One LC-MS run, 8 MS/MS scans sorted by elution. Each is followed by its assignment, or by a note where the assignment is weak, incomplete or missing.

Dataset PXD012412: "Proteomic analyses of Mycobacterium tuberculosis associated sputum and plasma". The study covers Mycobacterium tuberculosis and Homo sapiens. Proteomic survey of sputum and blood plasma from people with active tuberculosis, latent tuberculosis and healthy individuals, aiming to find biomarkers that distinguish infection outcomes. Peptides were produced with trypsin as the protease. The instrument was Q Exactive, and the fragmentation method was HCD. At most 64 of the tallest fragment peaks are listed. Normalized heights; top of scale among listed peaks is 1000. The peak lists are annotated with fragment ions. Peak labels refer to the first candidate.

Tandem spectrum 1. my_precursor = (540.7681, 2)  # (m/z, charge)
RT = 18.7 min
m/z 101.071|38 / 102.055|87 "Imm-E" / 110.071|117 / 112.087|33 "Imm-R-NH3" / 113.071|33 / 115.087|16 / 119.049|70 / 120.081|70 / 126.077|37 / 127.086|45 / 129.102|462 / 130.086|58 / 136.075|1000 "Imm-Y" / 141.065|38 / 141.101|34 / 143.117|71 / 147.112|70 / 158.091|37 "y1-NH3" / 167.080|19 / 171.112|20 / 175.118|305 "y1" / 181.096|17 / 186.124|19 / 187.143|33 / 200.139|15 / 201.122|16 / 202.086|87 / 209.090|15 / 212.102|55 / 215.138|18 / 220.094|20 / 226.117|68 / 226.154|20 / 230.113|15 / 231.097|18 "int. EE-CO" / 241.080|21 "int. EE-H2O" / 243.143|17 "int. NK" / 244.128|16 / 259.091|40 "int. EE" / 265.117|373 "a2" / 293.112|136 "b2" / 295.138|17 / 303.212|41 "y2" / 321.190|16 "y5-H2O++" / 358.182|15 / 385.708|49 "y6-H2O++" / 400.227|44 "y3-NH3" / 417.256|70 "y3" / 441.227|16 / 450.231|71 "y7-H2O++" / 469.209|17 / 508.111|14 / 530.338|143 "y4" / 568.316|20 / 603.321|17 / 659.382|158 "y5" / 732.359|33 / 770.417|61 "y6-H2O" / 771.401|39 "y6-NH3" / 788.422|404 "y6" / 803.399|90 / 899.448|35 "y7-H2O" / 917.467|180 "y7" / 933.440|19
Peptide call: YEEEINKR
Probability: 0.99
Monoisotopic mass: 1079.5247 Da; Mass error: -2.9 ppm; Explained intensity: 64%; Cleavages seen: 7 of 7; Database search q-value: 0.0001

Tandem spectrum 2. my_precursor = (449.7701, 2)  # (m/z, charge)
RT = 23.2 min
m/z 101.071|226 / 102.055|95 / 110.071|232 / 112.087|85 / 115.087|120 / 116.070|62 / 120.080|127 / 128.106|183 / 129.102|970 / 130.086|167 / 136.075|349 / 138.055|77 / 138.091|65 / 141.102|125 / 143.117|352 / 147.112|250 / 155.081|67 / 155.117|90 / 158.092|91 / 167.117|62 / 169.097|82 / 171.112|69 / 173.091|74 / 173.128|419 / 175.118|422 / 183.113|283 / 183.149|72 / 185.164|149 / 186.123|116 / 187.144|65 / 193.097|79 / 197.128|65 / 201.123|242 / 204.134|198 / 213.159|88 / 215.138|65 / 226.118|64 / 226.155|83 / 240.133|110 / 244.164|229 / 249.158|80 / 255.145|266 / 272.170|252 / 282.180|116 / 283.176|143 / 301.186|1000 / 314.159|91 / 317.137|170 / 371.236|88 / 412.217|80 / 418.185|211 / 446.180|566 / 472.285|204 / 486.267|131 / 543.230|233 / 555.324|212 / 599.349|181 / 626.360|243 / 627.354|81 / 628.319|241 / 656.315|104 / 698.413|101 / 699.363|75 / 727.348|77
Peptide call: no reliable match

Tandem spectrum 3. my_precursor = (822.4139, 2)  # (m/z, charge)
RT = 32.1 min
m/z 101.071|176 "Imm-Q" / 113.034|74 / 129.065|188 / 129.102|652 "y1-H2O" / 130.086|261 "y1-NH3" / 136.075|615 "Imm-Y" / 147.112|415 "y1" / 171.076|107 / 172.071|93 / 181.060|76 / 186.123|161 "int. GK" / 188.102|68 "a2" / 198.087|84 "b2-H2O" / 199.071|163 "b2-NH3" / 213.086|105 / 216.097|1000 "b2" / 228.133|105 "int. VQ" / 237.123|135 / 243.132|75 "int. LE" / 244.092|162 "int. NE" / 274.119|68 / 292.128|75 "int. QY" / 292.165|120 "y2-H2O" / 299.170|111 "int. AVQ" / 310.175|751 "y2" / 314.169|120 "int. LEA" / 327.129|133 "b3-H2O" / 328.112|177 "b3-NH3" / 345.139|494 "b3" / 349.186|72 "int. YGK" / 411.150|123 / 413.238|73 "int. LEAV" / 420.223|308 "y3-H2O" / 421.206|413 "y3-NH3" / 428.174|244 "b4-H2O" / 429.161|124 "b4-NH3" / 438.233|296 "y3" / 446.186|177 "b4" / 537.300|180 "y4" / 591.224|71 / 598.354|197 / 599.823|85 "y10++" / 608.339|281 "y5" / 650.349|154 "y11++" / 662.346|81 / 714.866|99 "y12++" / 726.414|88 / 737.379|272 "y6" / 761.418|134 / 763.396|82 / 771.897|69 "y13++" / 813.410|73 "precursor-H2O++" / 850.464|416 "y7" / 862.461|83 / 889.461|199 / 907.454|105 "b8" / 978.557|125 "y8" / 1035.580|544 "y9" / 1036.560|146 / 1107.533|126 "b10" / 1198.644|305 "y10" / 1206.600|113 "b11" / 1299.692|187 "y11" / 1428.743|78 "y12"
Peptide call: TNETYGKLEAVQYK
Probability: 0.99
Monoisotopic mass: 1642.8203 Da; Mass error: -4.3 ppm; Explained intensity: 84%; Cleavages seen: 13 of 13; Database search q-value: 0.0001

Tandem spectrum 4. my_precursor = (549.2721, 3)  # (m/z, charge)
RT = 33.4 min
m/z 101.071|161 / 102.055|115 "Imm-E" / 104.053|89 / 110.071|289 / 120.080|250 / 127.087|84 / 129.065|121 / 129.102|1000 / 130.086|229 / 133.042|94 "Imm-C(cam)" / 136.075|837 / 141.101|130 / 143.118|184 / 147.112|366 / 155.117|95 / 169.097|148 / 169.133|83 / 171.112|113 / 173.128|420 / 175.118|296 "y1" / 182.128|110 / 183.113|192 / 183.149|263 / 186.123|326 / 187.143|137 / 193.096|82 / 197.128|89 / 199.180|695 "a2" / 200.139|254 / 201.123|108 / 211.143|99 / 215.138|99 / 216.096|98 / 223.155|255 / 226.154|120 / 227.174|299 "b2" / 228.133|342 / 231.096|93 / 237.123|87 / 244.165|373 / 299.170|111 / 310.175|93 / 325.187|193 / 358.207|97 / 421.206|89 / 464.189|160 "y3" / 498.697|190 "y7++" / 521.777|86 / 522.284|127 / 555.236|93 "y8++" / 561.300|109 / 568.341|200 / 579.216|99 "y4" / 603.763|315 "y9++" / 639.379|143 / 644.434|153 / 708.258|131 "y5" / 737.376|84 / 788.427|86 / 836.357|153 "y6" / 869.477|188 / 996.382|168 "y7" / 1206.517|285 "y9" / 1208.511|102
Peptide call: ILNVPLC(cam)KEDC(cam)ER
Probability: 0.99
Monoisotopic mass: 1644.7964 Da; Mass error: -1.1 ppm; Explained intensity: 24%; Cleavages seen: 9 of 12; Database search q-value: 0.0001

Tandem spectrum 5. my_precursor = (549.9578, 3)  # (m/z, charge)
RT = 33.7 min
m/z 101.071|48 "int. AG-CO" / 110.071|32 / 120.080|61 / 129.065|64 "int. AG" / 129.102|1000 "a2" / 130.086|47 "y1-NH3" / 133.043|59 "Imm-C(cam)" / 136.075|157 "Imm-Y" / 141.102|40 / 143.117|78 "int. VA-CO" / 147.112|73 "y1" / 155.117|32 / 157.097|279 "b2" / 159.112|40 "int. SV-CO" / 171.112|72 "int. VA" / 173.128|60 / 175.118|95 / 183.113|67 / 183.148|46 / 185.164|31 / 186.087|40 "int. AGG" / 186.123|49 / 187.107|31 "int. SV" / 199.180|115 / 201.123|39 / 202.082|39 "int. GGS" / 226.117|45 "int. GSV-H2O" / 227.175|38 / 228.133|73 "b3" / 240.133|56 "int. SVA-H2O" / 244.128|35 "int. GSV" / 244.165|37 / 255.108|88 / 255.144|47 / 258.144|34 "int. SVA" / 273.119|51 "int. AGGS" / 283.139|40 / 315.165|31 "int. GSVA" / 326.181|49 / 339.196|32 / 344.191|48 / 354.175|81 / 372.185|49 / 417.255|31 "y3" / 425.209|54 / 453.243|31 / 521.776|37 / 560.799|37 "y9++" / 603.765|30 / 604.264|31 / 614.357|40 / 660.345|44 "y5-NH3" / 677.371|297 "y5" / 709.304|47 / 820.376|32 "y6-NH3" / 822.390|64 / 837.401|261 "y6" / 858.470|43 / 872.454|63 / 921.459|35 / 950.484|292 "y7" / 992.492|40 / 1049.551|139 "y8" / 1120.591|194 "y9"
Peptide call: GVAGGSVAVLC(cam)PYNRK
Probability: 0.98
Monoisotopic mass: 1646.8563 Da; Mass error: -2.8 ppm; Explained intensity: 69%; Cleavages seen: 9 of 15; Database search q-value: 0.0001

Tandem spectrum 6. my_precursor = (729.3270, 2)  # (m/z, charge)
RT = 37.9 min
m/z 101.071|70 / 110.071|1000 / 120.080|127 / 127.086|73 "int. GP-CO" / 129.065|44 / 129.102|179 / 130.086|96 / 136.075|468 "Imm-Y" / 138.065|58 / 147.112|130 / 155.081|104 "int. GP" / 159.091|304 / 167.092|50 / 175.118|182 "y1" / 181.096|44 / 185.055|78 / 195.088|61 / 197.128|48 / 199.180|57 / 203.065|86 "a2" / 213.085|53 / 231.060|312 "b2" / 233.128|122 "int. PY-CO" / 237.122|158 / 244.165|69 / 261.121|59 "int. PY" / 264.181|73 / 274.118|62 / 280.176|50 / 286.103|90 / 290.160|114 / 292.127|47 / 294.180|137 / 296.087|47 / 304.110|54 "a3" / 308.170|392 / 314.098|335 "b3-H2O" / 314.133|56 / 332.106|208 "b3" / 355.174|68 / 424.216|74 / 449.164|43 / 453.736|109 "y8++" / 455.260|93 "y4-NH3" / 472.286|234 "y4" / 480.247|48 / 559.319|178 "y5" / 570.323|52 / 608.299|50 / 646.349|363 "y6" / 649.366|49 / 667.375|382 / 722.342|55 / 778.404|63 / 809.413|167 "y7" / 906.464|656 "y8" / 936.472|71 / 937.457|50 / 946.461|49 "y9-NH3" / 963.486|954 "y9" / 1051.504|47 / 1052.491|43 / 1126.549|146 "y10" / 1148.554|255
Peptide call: DDTYGPYSSPSLR
Probability: 0.99
Monoisotopic mass: 1456.6470 Da; Mass error: -5.2 ppm; Explained intensity: 50%; Cleavages seen: 9 of 12; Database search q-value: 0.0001
Probable co-eluting peptide: LGHPDTLNQGEFK [z=2] - 147.112 -> y1, 294.180 -> y2, 308.170 -> b3, 480.247 -> y4, 608.299 -> y5, 722.342 -> y6, 936.472 -> y8, 1051.504 -> y9, 1148.554 -> y10

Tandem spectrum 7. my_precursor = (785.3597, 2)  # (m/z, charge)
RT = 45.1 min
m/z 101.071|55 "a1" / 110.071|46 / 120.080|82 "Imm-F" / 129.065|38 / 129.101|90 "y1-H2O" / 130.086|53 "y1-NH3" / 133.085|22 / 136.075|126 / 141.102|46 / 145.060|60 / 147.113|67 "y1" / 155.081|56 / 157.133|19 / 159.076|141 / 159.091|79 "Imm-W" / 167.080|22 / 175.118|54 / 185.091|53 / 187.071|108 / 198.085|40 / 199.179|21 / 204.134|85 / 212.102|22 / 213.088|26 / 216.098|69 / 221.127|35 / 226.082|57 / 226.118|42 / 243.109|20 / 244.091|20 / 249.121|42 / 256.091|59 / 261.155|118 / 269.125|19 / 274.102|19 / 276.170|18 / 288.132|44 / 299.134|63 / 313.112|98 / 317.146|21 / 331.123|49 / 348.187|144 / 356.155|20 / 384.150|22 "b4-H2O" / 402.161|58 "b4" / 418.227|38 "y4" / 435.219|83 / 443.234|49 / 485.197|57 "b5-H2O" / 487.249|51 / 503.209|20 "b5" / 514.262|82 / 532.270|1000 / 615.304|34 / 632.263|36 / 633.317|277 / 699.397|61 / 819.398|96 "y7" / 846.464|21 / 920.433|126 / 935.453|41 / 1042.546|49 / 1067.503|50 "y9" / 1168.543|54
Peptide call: QGESTTFQSWPSSK
Probability: 0.85
Alternative assignments: QGESTFTQSWPSSK (prob. 0.05)
The order of two neighbouring residues is in doubt.
Monoisotopic mass: 1568.7107 Da; Mass error: -3.7 ppm; Explained intensity: 16%; Cleavages seen: 5 of 13; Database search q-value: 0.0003

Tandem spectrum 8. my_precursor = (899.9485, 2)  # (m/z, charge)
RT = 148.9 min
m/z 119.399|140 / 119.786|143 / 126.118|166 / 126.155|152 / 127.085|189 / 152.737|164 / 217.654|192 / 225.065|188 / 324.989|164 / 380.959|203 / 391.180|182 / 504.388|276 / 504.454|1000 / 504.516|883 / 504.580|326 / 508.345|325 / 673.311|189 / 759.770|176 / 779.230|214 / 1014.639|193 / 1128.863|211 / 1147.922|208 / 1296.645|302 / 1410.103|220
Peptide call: no reliable match